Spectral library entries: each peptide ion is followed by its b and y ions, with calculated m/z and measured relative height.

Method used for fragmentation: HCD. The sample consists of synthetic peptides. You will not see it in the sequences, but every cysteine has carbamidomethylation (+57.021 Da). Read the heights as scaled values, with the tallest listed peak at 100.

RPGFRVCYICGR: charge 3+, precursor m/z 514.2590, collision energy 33
{692.834, 100} <y_11²⁺>
{505.255, 22} <y_4>
{392.171, 15} <y_3>
{175.119, 14} <y_1>
{668.318, 13} <y_5>
{575.303, 12} <b_9²⁺>
{644.308, 10} <y_10²⁺>
{683.829, 10} <b_11²⁺>
{518.761, 9} <b_8²⁺>
{307.680, 8} <b_5²⁺>
{828.349, 7} <y_6>
{655.318, 6} <b_10²⁺>
{437.229, 5} <b_7²⁺>
{232.140, 4} <y_2>
{458.251, 4} <b_4>
{927.418, 4} <y_7>
{254.161, 2} <b_2>
{357.214, 2} <b_6²⁺>
{615.797, 2} <y_9²⁺>
{253.131, 1} <y_4²⁺>
{311.183, 1} <b_3>
{414.678, 1} <y_6²⁺>

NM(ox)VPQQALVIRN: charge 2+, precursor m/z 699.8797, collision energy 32
{1038.605, 100} <y_9>
{262.086, 74} <b_2>
{361.154, 15} <b_3>
{519.806, 11} <y_9²⁺>
{1137.674, 10} <y_10>
{685.436, 7} <y_6>
{813.494, 7} <y_7>
{402.246, 6} <y_3>
{289.162, 4} <y_2>
{501.314, 4} <y_4>
{614.398, 4} <y_5>
{941.553, 4} <y_8>
{569.341, 3} <y_10²⁺>

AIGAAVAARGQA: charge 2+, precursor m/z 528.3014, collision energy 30
{871.474, 100} <y_10>
{573.310, 68} <y_6>
{743.416, 54} <y_8>
{672.379, 50} <y_7>
{242.150, 34} <b_3>
{185.128, 26} <b_2>
{502.273, 22} <y_5>
{313.187, 17} <b_4>
{384.224, 13} <b_5>
{814.453, 11} <y_9>
{431.236, 5} <y_4>
{483.293, 5} <b_6>
{781.468, 2} <b_9>
{336.693, 1} <y_7²⁺>
{372.212, 1} <y_8²⁺>
{483.778, 1} <b_11²⁺>
{492.783, 1} <y_11²⁺>
{554.330, 1} <b_7>

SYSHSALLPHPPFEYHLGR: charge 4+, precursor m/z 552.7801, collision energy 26
{558.285, 100} <y_9²⁺>
{547.275, 24} <b_10²⁺>
{323.177, 18} <y_5²⁺>
{653.339, 18} <y_17³⁺>
{450.563, 17} <y_11³⁺>
{859.431, 17} <b_8>
{782.383, 15} <b_14²⁺>
{372.526, 14} <y_9³⁺>
{509.759, 14} <y_8²⁺>
{746.347, 14} <b_7>
{345.224, 11} <y_3>
{578.642, 10} <y_15³⁺>
{624.329, 10} <y_16³⁺>
{675.341, 10} <y_11²⁺>
{241.645, 9} <y_4²⁺>
{251.103, 7} <b_2>
{482.283, 7} <y_4>
{626.815, 6} <y_10²⁺>
{863.915, 6} <b_15²⁺>
{867.460, 5} <y_15²⁺>
{1115.563, 5} <y_9>
{232.140, 4} <y_2>
{475.194, 4} <b_4>
{478.745, 4} <b_9²⁺>
{488.258, 4} <y_12³⁺>
{621.965, 4} <b_16³⁺>
{633.263, 4} <b_6>
{1093.542, 4} <b_10>
{549.632, 3} <y_14³⁺>
{562.226, 3} <b_5>
{645.347, 3} <y_5>
{956.484, 3} <b_9>
{338.135, 2} <b_3>
{430.219, 2} <b_8²⁺>
{788.425, 2} <y_13²⁺>
{1018.510, 2} <y_8>
{418.212, 1} <y_10³⁺>